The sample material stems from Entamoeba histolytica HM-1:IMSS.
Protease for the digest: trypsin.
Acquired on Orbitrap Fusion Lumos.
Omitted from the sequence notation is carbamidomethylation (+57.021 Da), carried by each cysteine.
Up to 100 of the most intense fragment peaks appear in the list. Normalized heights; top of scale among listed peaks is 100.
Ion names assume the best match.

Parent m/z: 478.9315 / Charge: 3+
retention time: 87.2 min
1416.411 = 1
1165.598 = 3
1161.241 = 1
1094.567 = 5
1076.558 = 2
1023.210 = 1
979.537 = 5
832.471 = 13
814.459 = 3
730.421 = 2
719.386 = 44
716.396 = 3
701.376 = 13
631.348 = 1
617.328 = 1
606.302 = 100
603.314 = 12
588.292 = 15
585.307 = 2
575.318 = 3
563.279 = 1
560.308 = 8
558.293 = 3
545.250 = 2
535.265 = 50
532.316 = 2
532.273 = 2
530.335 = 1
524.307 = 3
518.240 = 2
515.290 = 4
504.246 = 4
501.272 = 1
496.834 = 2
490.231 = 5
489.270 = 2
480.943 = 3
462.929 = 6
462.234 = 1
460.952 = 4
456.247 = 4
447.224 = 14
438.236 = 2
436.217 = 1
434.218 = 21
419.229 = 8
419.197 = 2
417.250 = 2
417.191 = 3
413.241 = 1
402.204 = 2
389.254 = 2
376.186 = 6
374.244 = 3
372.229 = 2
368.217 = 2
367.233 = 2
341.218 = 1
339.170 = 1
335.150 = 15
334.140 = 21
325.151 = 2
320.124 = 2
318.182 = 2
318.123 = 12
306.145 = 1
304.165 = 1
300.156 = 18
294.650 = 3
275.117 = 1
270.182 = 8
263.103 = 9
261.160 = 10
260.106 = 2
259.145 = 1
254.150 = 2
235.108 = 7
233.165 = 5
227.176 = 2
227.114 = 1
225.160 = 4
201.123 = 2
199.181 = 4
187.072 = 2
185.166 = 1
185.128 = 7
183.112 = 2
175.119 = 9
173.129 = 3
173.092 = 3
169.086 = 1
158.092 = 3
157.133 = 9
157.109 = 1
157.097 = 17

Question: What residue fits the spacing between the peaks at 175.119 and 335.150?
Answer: Spacing 160.031 -> cysteine (C) with carbamidomethylation, residue mass 160.031.

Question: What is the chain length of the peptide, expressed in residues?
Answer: 13 amino acid residues.

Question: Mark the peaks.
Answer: 157.097: b(2); 157.109: y(1)-H2O; 157.133: int(IA-CO); 158.092: y(1)-NH3; 173.092: int(AT); 173.129: int(TV-CO); 175.119: y(1); 183.112: int(TV-H2O); 185.128: int(IA); 187.072: int(AD); 199.181: int(LI-CO); 201.123: int(TV); 227.176: int(LI); 233.165: int(FL-CO); 235.108: int(DF-CO); 260.106: int(VC); 261.160: int(FL); 263.103: int(DF); 270.182: b(3); 294.650: y(5)-H2O 2+; 300.156: int(IAD); 318.123: y(2)-NH3; 334.140: int(ADF); 335.150: y(2); 341.218: b(4); 374.244: int(FLI); 376.186: int(DFL); 417.191: y(3)-NH3; 434.218: y(3); 438.236: b(5)-H2O; 447.224: int(IADF); 456.247: b(5); 489.270: int(DFLI); 518.240: y(4)-NH3; 535.265: y(4); 575.318: a(6); 585.307: b(6)-H2O; 588.292: y(5)-H2O; 603.314: b(6); 606.302: y(5); 701.376: y(6)-H2O; 716.396: b(7); 719.386: y(6); 814.459: y(7)-H2O; 832.471: y(7); 979.537: y(8); 1076.558: y(9)-H2O; 1094.567: y(9); 1165.598: y(10)

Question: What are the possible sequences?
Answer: GVIADFLIATVCR
Probability: 99%

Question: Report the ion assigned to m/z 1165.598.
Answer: The ion at m/z 1165.598 is y(10), corresponding to the last 10 residues (ADFLIATVCR), charge 1+.

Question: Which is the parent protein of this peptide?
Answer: Uncharacterized protein (EHI_163240, C4MBJ8), residues 85 to 97.

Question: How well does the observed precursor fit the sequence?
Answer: Since the calculated m/z is 478.9306, the error works out to +1.8 ppm.